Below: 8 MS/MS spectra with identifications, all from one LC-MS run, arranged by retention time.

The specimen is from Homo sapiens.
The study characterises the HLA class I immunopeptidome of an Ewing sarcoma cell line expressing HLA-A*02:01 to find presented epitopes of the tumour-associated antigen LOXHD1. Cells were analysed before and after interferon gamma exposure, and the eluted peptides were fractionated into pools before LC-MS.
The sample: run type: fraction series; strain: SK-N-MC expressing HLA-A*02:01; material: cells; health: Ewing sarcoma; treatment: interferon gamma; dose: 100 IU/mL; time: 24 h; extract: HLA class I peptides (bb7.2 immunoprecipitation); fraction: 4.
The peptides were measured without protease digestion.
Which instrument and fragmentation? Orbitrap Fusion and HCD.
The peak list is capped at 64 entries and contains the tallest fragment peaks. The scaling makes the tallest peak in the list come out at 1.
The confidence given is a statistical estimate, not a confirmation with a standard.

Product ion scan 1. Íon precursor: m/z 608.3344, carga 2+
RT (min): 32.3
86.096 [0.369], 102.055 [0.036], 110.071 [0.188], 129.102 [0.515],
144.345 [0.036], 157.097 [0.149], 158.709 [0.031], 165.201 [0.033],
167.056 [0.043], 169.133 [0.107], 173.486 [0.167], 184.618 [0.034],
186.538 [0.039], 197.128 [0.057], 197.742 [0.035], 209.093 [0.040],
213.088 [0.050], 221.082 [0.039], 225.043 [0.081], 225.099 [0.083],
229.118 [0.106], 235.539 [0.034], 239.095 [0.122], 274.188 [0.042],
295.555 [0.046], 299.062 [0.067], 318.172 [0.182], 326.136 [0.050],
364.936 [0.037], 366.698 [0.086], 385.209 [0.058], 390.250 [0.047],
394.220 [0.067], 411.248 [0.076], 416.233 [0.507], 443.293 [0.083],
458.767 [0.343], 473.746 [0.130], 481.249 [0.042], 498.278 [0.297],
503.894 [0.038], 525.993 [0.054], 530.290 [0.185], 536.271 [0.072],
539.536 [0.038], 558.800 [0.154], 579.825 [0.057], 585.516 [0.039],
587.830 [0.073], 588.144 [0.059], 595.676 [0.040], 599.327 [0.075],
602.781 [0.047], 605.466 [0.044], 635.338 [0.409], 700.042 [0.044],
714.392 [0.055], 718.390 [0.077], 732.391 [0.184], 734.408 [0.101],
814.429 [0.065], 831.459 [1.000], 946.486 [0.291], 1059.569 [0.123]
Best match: GVIDPVHSHRV
Confidence: 0.99
PTMs: none
Elemental formula: C53H86N18O15
Backbone bonds with an ion: 9 of 10
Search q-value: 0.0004
Order not shown by the fragments: R10-V11
Assigned peaks:
86.096 [0.369] <imm. L/I>, 102.055 [0.036] <?>, 110.071 [0.188] <imm. H>, 129.102 [0.515] <a2>,
144.345 [0.036] <?>, 157.097 [0.149] <b2>, 158.709 [0.031] <?>, 165.201 [0.033] <?>,
167.056 [0.043] <?>, 169.133 [0.107] <internal PV-28>, 173.486 [0.167] <?>, 184.618 [0.034] <?>,
186.538 [0.039] <?>, 197.128 [0.057] <internal PV>, 197.742 [0.035] <?>, 209.093 [0.040] <?>,
213.088 [0.050] <internal DP>, 221.082 [0.039] <?>, 225.043 [0.081] <?>, 225.099 [0.083] <internal HS>,
229.118 [0.106] <internal ID>, 235.539 [0.034] <?>, 239.095 [0.122] <?>, 274.188 [0.042] <y2>,
295.555 [0.046] <?>, 299.062 [0.067] <?>, 318.172 [0.182] <y5(2+)>, 326.136 [0.050] <?>,
364.936 [0.037] <?>, 366.698 [0.086] <?>, 385.209 [0.058] <b4>, 390.250 [0.047] <?>,
394.220 [0.067] <y3-17>, 411.248 [0.076] <y3>, 416.233 [0.507] <y7(2+)>, 443.293 [0.083] <?>,
458.767 [0.343] <?>, 473.746 [0.130] <y8(2+)>, 481.249 [0.042] <y4-17>, 498.278 [0.297] <y4>,
503.894 [0.038] <?>, 525.993 [0.054] <?>, 530.290 [0.185] <y9(2+)>, 536.271 [0.072] <?>,
539.536 [0.038] <?>, 558.800 [0.154] <?>, 579.825 [0.057] <y10(2+)>, 585.516 [0.039] <?>,
587.830 [0.073] <?>, 588.144 [0.059] <?>, 595.676 [0.040] <?>, 599.327 [0.075] <prec-18(2+)>,
602.781 [0.047] <?>, 605.466 [0.044] <?>, 635.338 [0.409] <y5>, 700.042 [0.044] <?>,
714.392 [0.055] <?>, 718.390 [0.077] <b7>, 732.391 [0.184] <?>, 734.408 [0.101] <y6>,
814.429 [0.065] <y7-17>, 831.459 [1.000] <y7>, 946.486 [0.291] <y8>, 1059.569 [0.123] <y9>

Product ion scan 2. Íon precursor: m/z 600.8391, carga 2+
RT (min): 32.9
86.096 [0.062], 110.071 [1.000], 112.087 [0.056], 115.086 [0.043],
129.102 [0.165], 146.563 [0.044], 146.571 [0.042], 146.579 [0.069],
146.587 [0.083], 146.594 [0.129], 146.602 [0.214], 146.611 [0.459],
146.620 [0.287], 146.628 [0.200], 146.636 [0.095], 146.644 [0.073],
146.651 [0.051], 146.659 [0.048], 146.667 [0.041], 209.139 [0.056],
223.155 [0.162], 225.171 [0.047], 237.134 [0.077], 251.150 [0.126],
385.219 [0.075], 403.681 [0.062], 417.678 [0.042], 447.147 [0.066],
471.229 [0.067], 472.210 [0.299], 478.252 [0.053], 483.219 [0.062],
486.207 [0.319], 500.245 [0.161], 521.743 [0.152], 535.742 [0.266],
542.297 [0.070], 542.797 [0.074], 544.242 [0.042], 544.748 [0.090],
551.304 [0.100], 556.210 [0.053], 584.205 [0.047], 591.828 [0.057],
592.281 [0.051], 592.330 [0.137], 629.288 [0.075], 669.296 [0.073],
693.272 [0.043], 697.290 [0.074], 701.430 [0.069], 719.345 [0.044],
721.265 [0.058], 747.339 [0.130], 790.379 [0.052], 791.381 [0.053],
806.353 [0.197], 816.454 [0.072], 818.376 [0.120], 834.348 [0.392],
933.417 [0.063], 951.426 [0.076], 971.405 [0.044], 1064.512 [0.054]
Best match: RLDDEIGRKV
Confidence: 0.90
PTMs: none
Elemental formula: C50H89N17O17
Backbone bonds with an ion: 5 of 9
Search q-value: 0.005
Protein match: TBC1 domain family member 31 (TBC1D31, Q96DN5)
Order not shown by the fragments: R1-D3, I6-R8
Assigned peaks:
86.096 [0.062] <imm. L/I>, 110.071 [1.000] <?>, 112.087 [0.056] <imm. R-17>, 115.086 [0.043] <?>,
129.102 [0.165] <?>, 146.563 [0.044] <?>, 146.571 [0.042] <?>, 146.579 [0.069] <?>,
146.587 [0.083] <?>, 146.594 [0.129] <?>, 146.602 [0.214] <?>, 146.611 [0.459] <?>,
146.620 [0.287] <?>, 146.628 [0.200] <?>, 146.636 [0.095] <?>, 146.644 [0.073] <?>,
146.651 [0.051] <?>, 146.659 [0.048] <?>, 146.667 [0.041] <?>, 209.139 [0.056] <?>,
223.155 [0.162] <?>, 225.171 [0.047] <?>, 237.134 [0.077] <?>, 251.150 [0.126] <?>,
385.219 [0.075] <b3>, 403.681 [0.062] <?>, 417.678 [0.042] <?>, 447.147 [0.066] <?>,
471.229 [0.067] <?>, 472.210 [0.299] <?>, 478.252 [0.053] <b8(2+)>, 483.219 [0.062] <b4-17>,
486.207 [0.319] <?>, 500.245 [0.161] <b4>, 521.743 [0.152] <?>, 535.742 [0.266] <?>,
542.297 [0.070] <b9(2+)>, 542.797 [0.074] <b9(2+) M+1>, 544.242 [0.042] <?>, 544.748 [0.090] <?>,
551.304 [0.100] <?>, 556.210 [0.053] <?>, 584.205 [0.047] <?>, 591.828 [0.057] <prec-18(2+)>,
592.281 [0.051] <?>, 592.330 [0.137] <?>, 629.288 [0.075] <b5>, 669.296 [0.073] <?>,
693.272 [0.043] <?>, 697.290 [0.074] <?>, 701.430 [0.069] <y6>, 719.345 [0.044] <?>,
721.265 [0.058] <?>, 747.339 [0.130] <?>, 790.379 [0.052] <?>, 791.381 [0.053] <?>,
806.353 [0.197] <?>, 816.454 [0.072] <y7>, 818.376 [0.120] <?>, 834.348 [0.392] <?>,
933.417 [0.063] <?>, 951.426 [0.076] <?>, 971.405 [0.044] <?>, 1064.512 [0.054] <?>

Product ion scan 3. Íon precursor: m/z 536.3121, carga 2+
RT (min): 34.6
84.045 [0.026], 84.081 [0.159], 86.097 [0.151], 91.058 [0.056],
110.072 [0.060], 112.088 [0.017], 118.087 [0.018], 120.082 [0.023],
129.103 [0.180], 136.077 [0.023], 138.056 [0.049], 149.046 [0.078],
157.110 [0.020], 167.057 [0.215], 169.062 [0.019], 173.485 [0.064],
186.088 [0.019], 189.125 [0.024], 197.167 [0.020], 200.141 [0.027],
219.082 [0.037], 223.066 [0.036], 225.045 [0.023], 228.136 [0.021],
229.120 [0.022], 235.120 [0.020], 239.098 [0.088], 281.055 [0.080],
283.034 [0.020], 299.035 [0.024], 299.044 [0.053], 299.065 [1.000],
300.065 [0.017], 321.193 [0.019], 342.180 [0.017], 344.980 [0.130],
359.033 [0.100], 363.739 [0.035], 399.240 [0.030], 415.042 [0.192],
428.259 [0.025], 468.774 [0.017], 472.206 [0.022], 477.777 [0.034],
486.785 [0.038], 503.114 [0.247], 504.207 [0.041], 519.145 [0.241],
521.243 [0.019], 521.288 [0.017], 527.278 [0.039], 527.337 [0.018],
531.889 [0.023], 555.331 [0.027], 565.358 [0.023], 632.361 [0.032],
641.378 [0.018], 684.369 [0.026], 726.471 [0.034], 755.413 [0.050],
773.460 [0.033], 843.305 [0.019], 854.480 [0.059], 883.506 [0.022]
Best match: RLEKNLEAV
Confidence: 0.90
PTMs: none
Elemental formula: C46H82N14O15
Backbone bonds with an ion: 5 of 8
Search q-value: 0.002
Protein match: Serine/threonine-protein kinase LMTK2 (LMTK2, Q8IWU2)
Order not shown by the fragments: R1-E3, L6-E7
Assigned peaks:
84.045 [0.026] <imm. E-18>, 84.081 [0.159] <imm. K-17>, 86.097 [0.151] <imm. L/I>, 91.058 [0.056] <?>,
110.072 [0.060] <?>, 112.088 [0.017] <imm. R-17>, 118.087 [0.018] <y1>, 120.082 [0.023] <?>,
129.103 [0.180] <?>, 136.077 [0.023] <?>, 138.056 [0.049] <?>, 149.046 [0.078] <?>,
157.110 [0.020] <?>, 167.057 [0.215] <?>, 169.062 [0.019] <?>, 173.485 [0.064] <?>,
186.088 [0.019] <?>, 189.125 [0.024] <y2>, 197.167 [0.020] <?>, 200.141 [0.027] <?>,
219.082 [0.037] <?>, 223.066 [0.036] <?>, 225.045 [0.023] <?>, 228.136 [0.021] <?>,
229.120 [0.022] <?>, 235.120 [0.020] <?>, 239.098 [0.088] <?>, 281.055 [0.080] <?>,
283.034 [0.020] <?>, 299.035 [0.024] <?>, 299.044 [0.053] <?>, 299.065 [1.000] <?>,
300.065 [0.017] <?>, 321.193 [0.019] <b5(2+)>, 342.180 [0.017] <?>, 344.980 [0.130] <?>,
359.033 [0.100] <?>, 363.739 [0.035] <?>, 399.240 [0.030] <b3>, 415.042 [0.192] <?>,
428.259 [0.025] <?>, 468.774 [0.017] <b8-18(2+)>, 472.206 [0.022] <?>, 477.777 [0.034] <b8(2+)>,
486.785 [0.038] <?>, 503.114 [0.247] <?>, 504.207 [0.041] <?>, 519.145 [0.241] <?>,
521.243 [0.019] <?>, 521.288 [0.017] <?>, 527.278 [0.039] <?>, 527.337 [0.018] <b4>,
531.889 [0.023] <?>, 555.331 [0.027] <?>, 565.358 [0.023] <?>, 632.361 [0.032] <?>,
641.378 [0.018] <b5>, 684.369 [0.026] <?>, 726.471 [0.034] <?>, 755.413 [0.050] <?>,
773.460 [0.033] <?>, 843.305 [0.019] <?>, 854.480 [0.059] <?>, 883.506 [0.022] <b7>

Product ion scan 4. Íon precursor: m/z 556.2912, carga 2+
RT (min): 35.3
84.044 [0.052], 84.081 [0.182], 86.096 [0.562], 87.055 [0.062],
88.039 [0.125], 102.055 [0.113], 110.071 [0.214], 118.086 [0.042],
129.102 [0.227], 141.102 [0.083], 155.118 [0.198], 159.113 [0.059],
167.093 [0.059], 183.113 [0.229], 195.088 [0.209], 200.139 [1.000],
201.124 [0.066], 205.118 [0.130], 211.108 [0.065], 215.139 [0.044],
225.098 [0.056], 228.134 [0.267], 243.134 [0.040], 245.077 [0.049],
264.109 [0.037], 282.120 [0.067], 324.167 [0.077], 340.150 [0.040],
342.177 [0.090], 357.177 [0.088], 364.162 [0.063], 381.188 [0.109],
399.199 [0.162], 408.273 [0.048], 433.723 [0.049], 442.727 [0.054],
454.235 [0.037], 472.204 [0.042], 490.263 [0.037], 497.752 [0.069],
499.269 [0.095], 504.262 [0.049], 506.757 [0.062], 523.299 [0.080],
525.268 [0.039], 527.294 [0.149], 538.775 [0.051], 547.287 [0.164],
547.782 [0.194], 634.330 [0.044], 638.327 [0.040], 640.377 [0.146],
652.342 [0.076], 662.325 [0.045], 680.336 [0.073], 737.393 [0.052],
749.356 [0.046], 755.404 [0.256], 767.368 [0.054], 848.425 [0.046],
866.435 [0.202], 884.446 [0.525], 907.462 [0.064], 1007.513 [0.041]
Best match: NLEDLKGHSV
Confidence: 0.99
PTMs: none
Elemental formula: C47H78N14O17
Backbone bonds with an ion: 9 of 9
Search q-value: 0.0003
Protein match: DNA replication licensing factor MCM2 (MCM2, P49736)
Order not shown by the fragments: none
Assigned peaks:
84.044 [0.052] <imm. E-18>, 84.081 [0.182] <imm. K-17>, 86.096 [0.562] <imm. L/I>, 87.055 [0.062] <a1>,
88.039 [0.125] <imm. D>, 102.055 [0.113] <imm. E>, 110.071 [0.214] <imm. H>, 118.086 [0.042] <y1>,
129.102 [0.227] <?>, 141.102 [0.083] <?>, 155.118 [0.198] <?>, 159.113 [0.059] <?>,
167.093 [0.059] <internal GH-28>, 183.113 [0.229] <?>, 195.088 [0.209] <internal GH>, 200.139 [1.000] <a2>,
201.124 [0.066] <?>, 205.118 [0.130] <y2>, 211.108 [0.065] <b2-17>, 215.139 [0.044] <internal LE-28>,
225.098 [0.056] <internal HS>, 228.134 [0.267] <b2>, 243.134 [0.040] <internal LE>, 245.077 [0.049] <internal ED>,
264.109 [0.037] <internal GHS-18>, 282.120 [0.067] <internal GHS>, 324.167 [0.077] <y3-18>, 340.150 [0.040] <b3-17>,
342.177 [0.090] <y3>, 357.177 [0.088] <b3>, 364.162 [0.063] <?>, 381.188 [0.109] <y4-18>,
399.199 [0.162] <y4>, 408.273 [0.048] <?>, 433.723 [0.049] <y8-18(2+)>, 442.727 [0.054] <y8(2+)>,
454.235 [0.037] <b8(2+)>, 472.204 [0.042] <b4>, 490.263 [0.037] <y9-18(2+)>, 497.752 [0.069] <b9(2+)>,
499.269 [0.095] <y9(2+)>, 504.262 [0.049] <?>, 506.757 [0.062] <?>, 523.299 [0.080] <?>,
525.268 [0.039] <?>, 527.294 [0.149] <y5>, 538.775 [0.051] <?>, 547.287 [0.164] <prec-18(2+)>,
547.782 [0.194] <prec-17(2+)>, 634.330 [0.044] <?>, 638.327 [0.040] <?>, 640.377 [0.146] <y6>,
652.342 [0.076] <?>, 662.325 [0.045] <?>, 680.336 [0.073] <?>, 737.393 [0.052] <y7-18>,
749.356 [0.046] <?>, 755.404 [0.256] <y7>, 767.368 [0.054] <?>, 848.425 [0.046] <?>,
866.435 [0.202] <y8-18>, 884.446 [0.525] <y8>, 907.462 [0.064] <b8>, 1007.513 [0.041] <?>

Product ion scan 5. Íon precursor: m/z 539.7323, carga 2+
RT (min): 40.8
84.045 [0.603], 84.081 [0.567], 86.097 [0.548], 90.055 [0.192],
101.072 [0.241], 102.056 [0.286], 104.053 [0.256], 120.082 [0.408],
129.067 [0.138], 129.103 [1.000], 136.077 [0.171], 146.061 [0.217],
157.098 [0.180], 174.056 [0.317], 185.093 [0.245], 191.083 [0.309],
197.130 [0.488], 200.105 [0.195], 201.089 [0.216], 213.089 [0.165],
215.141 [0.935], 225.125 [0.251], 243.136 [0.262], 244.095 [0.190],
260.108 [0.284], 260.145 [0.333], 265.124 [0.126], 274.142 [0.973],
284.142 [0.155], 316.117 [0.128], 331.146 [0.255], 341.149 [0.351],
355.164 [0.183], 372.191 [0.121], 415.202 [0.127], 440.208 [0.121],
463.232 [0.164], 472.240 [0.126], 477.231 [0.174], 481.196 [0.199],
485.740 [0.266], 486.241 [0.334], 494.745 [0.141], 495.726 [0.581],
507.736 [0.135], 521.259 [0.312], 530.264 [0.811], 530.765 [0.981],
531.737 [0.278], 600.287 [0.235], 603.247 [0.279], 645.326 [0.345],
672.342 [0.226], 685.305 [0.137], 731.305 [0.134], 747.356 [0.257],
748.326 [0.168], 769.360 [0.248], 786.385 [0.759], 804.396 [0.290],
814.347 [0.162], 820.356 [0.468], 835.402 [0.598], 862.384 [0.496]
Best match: MQAPEQEM(ox)V
Confidence: 0.90
PTMs: oxidation on M8
Elemental formula: C43H71N11O17S2
Backbone bonds with an ion: 4 of 8
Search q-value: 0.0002
Protein match: Insulin-like growth factor 2 mRNA-binding protein 1 (IGF2BP1, Q9NZI8)
Order not shown by the fragments: M1-Q2, P4-Q6, M8-V9
Assigned peaks:
84.045 [0.603] <imm. E-18>, 84.081 [0.567] <?>, 86.097 [0.548] <?>, 90.055 [0.192] <?>,
101.072 [0.241] <imm. Q>, 102.056 [0.286] <imm. E>, 104.053 [0.256] <imm. M>, 120.082 [0.408] <?>,
129.067 [0.138] <?>, 129.103 [1.000] <?>, 136.077 [0.171] <?>, 146.061 [0.217] <?>,
157.098 [0.180] <?>, 174.056 [0.317] <?>, 185.093 [0.245] <?>, 191.083 [0.309] <?>,
197.130 [0.488] <?>, 200.105 [0.195] <?>, 201.089 [0.216] <?>, 213.089 [0.165] <?>,
215.141 [0.935] <?>, 225.125 [0.251] <?>, 243.136 [0.262] <?>, 244.095 [0.190] <?>,
260.108 [0.284] <b2>, 260.145 [0.333] <?>, 265.124 [0.126] <y2>, 274.142 [0.973] <?>,
284.142 [0.155] <?>, 316.117 [0.128] <?>, 331.146 [0.255] <b3>, 341.149 [0.351] <?>,
355.164 [0.183] <?>, 372.191 [0.121] <?>, 415.202 [0.127] <?>, 440.208 [0.121] <?>,
463.232 [0.164] <?>, 472.240 [0.126] <?>, 477.231 [0.174] <?>, 481.196 [0.199] <?>,
485.740 [0.266] <?>, 486.241 [0.334] <?>, 494.745 [0.141] <?>, 495.726 [0.581] <?>,
507.736 [0.135] <prec-64(2+)>, 521.259 [0.312] <?>, 530.264 [0.811] <?>, 530.765 [0.981] <?>,
531.737 [0.278] <?>, 600.287 [0.235] <?>, 603.247 [0.279] <?>, 645.326 [0.345] <?>,
672.342 [0.226] <?>, 685.305 [0.137] <b6>, 731.305 [0.134] <y6-17>, 747.356 [0.257] <?>,
748.326 [0.168] <y6>, 769.360 [0.248] <?>, 786.385 [0.759] <?>, 804.396 [0.290] <?>,
814.347 [0.162] <b7>, 820.356 [0.468] <?>, 835.402 [0.598] <?>, 862.384 [0.496] <?>
Further peaks fit a co-eluting peptide: KMPDQFDQA (2+), giving y1 90.06, b2 260.15, b5 600.29, b6 747.36, y7 820.36, b7 862.38

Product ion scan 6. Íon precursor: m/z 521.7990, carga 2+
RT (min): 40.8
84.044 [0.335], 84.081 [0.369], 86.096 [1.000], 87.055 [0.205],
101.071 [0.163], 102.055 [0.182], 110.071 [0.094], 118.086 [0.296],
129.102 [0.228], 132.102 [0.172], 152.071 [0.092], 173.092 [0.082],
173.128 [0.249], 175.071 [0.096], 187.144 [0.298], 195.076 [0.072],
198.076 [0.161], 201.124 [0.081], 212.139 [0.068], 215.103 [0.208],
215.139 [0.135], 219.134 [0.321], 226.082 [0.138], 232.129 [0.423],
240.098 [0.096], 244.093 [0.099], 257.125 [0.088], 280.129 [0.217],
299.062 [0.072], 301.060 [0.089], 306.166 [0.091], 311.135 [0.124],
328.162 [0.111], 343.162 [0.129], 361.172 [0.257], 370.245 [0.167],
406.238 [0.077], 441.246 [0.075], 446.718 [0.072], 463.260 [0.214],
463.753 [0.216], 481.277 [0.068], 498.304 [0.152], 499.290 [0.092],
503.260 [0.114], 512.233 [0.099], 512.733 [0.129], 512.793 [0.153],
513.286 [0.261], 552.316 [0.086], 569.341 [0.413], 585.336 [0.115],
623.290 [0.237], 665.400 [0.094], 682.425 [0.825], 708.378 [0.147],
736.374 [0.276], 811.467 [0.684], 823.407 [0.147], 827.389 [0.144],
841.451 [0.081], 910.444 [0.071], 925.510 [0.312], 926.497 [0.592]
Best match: KIQQAIENV
Confidence: 0.99
PTMs: none
Elemental formula: C45H79N13O15
Backbone bonds with an ion: 6 of 8
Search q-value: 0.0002
Protein match: Kinetochore-associated protein 1 (KNTC1, P50748)
Order not shown by the fragments: K1-Q3
Assigned peaks:
84.044 [0.335] <imm. E-18>, 84.081 [0.369] <imm. K-17>, 86.096 [1.000] <imm. L/I>, 87.055 [0.205] <imm. N>,
101.071 [0.163] <imm. Q>, 102.055 [0.182] <imm. E>, 110.071 [0.094] <?>, 118.086 [0.296] <y1>,
129.102 [0.228] <?>, 132.102 [0.172] <?>, 152.071 [0.092] <?>, 173.092 [0.082] <?>,
173.128 [0.249] <?>, 175.071 [0.096] <?>, 187.144 [0.298] <?>, 195.076 [0.072] <?>,
198.076 [0.161] <?>, 201.124 [0.081] <?>, 212.139 [0.068] <?>, 215.103 [0.208] <y2-17>,
215.139 [0.135] <?>, 219.134 [0.321] <?>, 226.082 [0.138] <internal EN-18>, 232.129 [0.423] <y2>,
240.098 [0.096] <?>, 244.093 [0.099] <internal EN>, 257.125 [0.088] <internal QQ>, 280.129 [0.217] <?>,
299.062 [0.072] <?>, 301.060 [0.089] <?>, 306.166 [0.091] <?>, 311.135 [0.124] <?>,
328.162 [0.111] <internal QQA>, 343.162 [0.129] <y3-18>, 361.172 [0.257] <y3>, 370.245 [0.167] <b3>,
406.238 [0.077] <b7(2+)>, 441.246 [0.075] <internal IQQA>, 446.718 [0.072] <?>, 463.260 [0.214] <b8(2+)>,
463.753 [0.216] <?>, 481.277 [0.068] <b4-17>, 498.304 [0.152] <b4>, 499.290 [0.092] <?>,
503.260 [0.114] <?>, 512.233 [0.099] <?>, 512.733 [0.129] <?>, 512.793 [0.153] <prec-18(2+)>,
513.286 [0.261] <prec-17(2+)>, 552.316 [0.086] <b5-17>, 569.341 [0.413] <b5>, 585.336 [0.115] <?>,
623.290 [0.237] <?>, 665.400 [0.094] <b6-17>, 682.425 [0.825] <b6>, 708.378 [0.147] <?>,
736.374 [0.276] <?>, 811.467 [0.684] <b7>, 823.407 [0.147] <?>, 827.389 [0.144] <?>,
841.451 [0.081] <?>, 910.444 [0.071] <?>, 925.510 [0.312] <b8>, 926.497 [0.592] <?>

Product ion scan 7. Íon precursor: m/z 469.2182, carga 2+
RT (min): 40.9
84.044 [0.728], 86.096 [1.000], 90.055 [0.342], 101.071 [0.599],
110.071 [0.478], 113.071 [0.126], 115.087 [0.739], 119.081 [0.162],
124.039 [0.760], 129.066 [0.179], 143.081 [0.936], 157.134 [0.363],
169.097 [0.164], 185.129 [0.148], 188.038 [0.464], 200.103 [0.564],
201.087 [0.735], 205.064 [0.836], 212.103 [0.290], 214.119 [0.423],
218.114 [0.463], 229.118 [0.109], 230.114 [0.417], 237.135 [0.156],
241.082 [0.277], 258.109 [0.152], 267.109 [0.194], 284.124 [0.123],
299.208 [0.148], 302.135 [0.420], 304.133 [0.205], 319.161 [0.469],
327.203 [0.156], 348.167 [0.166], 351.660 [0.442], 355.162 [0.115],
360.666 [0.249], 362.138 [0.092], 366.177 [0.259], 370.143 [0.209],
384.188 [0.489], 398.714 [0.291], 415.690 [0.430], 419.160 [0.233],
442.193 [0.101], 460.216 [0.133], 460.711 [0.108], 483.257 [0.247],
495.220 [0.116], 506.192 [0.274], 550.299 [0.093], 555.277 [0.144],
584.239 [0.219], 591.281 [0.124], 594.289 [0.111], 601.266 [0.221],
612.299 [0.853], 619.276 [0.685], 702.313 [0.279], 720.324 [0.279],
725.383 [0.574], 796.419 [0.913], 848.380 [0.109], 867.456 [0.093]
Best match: GM(ox)VDSITQA
Confidence: 0.99
PTMs: oxidation on M2
Elemental formula: C37H64N10O16S
Backbone bonds with an ion: 7 of 8
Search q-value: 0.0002
Protein match: Talin-1 (TLN1, Q9Y490)
Order not shown by the fragments: G1-M2
Assigned peaks:
84.044 [0.728] <imm. Q-17>, 86.096 [1.000] <imm. L/I>, 90.055 [0.342] <y1>, 101.071 [0.599] <imm. Q>,
110.071 [0.478] <?>, 113.071 [0.126] <?>, 115.087 [0.739] <?>, 119.081 [0.162] <?>,
124.039 [0.760] <?>, 129.066 [0.179] <?>, 143.081 [0.936] <?>, 157.134 [0.363] <?>,
169.097 [0.164] <?>, 185.129 [0.148] <?>, 188.038 [0.464] <?>, 200.103 [0.564] <y2-18>,
201.087 [0.735] <y2-17>, 205.064 [0.836] <b2>, 212.103 [0.290] <?>, 214.119 [0.423] <?>,
218.114 [0.463] <y2>, 229.118 [0.109] <?>, 230.114 [0.417] <?>, 237.135 [0.156] <?>,
241.082 [0.277] <?>, 258.109 [0.152] <?>, 267.109 [0.194] <?>, 284.124 [0.123] <?>,
299.208 [0.148] <?>, 302.135 [0.420] <y3-17>, 304.133 [0.205] <b3>, 319.161 [0.469] <y3>,
327.203 [0.156] <?>, 348.167 [0.166] <?>, 351.660 [0.442] <?>, 355.162 [0.115] <b4-64>,
360.666 [0.249] <?>, 362.138 [0.092] <internal M(ox)VD>, 366.177 [0.259] <?>, 370.143 [0.209] <?>,
384.188 [0.489] <?>, 398.714 [0.291] <?>, 415.690 [0.430] <?>, 419.160 [0.233] <b4>,
442.193 [0.101] <b5-64>, 460.216 [0.133] <prec-18(2+)>, 460.711 [0.108] <?>, 483.257 [0.247] <?>,
495.220 [0.116] <?>, 506.192 [0.274] <b5>, 550.299 [0.093] <?>, 555.277 [0.144] <b6-64>,
584.239 [0.219] <?>, 591.281 [0.124] <a6>, 594.289 [0.111] <?>, 601.266 [0.221] <b6-18>,
612.299 [0.853] <?>, 619.276 [0.685] <b6>, 702.313 [0.279] <b7-18>, 720.324 [0.279] <b7>,
725.383 [0.574] <?>, 796.419 [0.913] <?>, 848.380 [0.109] <b8>, 867.456 [0.093] <?>
Further peaks fit a co-eluting peptide: AAAIEVHEV (2+), giving b2 143.08, b3 214.12, b4 327.20, y3 384.19, y4 483.26, y5 612.30, y6 725.38, y7 796.42, y8 867.46

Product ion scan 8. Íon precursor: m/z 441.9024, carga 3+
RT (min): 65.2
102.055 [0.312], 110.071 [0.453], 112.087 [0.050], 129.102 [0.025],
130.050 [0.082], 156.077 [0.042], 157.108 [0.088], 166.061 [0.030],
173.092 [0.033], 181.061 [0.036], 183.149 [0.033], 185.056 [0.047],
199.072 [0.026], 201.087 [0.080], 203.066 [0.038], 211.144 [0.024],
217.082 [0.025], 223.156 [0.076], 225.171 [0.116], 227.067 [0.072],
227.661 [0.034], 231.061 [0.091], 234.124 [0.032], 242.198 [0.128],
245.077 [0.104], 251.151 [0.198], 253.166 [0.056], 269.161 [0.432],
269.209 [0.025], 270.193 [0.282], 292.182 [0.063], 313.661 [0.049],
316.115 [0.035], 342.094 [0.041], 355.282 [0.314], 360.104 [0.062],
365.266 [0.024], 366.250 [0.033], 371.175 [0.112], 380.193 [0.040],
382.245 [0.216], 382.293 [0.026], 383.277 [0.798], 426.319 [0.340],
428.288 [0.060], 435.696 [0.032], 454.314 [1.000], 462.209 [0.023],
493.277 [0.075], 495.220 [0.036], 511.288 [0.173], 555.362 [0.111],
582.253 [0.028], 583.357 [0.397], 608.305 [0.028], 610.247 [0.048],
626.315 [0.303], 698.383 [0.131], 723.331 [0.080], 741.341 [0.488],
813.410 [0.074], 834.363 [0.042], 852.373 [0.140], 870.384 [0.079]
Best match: RLLAEDDELHL
Confidence: 0.99
PTMs: none
Elemental formula: C57H94N16O20
Backbone bonds with an ion: 8 of 10
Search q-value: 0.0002
Protein match: 3-keto-steroid reductase/17-beta-hydroxysteroid dehydrogenase 7 (HSD17B7, P56937)
Order not shown by the fragments: R1-L2, H10-L11
Assigned peaks:
102.055 [0.312] <imm. E>, 110.071 [0.453] <imm. H>, 112.087 [0.050] <imm. R-17>, 129.102 [0.025] <?>,
130.050 [0.082] <?>, 156.077 [0.042] <?>, 157.108 [0.088] <?>, 166.061 [0.030] <?>,
173.092 [0.033] <internal AE-28>, 181.061 [0.036] <?>, 183.149 [0.033] <?>, 185.056 [0.047] <?>,
199.072 [0.026] <?>, 201.087 [0.080] <internal AE>, 203.066 [0.038] <internal DD-28>, 211.144 [0.024] <?>,
217.082 [0.025] <internal ED-28>, 223.156 [0.076] <?>, 225.171 [0.116] <?>, 227.067 [0.072] <internal ED-18>,
227.661 [0.034] <b4(2+)>, 231.061 [0.091] <internal DD>, 234.124 [0.032] <?>, 242.198 [0.128] <a2>,
245.077 [0.104] <internal ED>, 251.151 [0.198] <y2-18>, 253.166 [0.056] <b2-17>, 269.161 [0.432] <y2>,
269.209 [0.025] <?>, 270.193 [0.282] <b2>, 292.182 [0.063] <b5(2+)>, 313.661 [0.049] <y5(2+)>,
316.115 [0.035] <internal AED>, 342.094 [0.041] <internal EDD-18>, 355.282 [0.314] <a3>, 360.104 [0.062] <internal EDD>,
365.266 [0.024] <b3-18>, 366.250 [0.033] <b3-17>, 371.175 [0.112] <y6(2+)>, 380.193 [0.040] <internal ELH>,
382.245 [0.216] <y3>, 382.293 [0.026] <?>, 383.277 [0.798] <b3>, 426.319 [0.340] <a4>,
428.288 [0.060] <?>, 435.696 [0.032] <y7(2+)>, 454.314 [1.000] <b4>, 462.209 [0.023] <y8-18(2+)>,
493.277 [0.075] <y4-18>, 495.220 [0.036] <internal DELH>, 511.288 [0.173] <y4>, 555.362 [0.111] <a5>,
582.253 [0.028] <?>, 583.357 [0.397] <b5>, 608.305 [0.028] <y5-18>, 610.247 [0.048] <?>,
626.315 [0.303] <y5>, 698.383 [0.131] <b6>, 723.331 [0.080] <y6-18>, 741.341 [0.488] <y6>,
813.410 [0.074] <b7>, 834.363 [0.042] <?>, 852.373 [0.140] <y7-18>, 870.384 [0.079] <y7>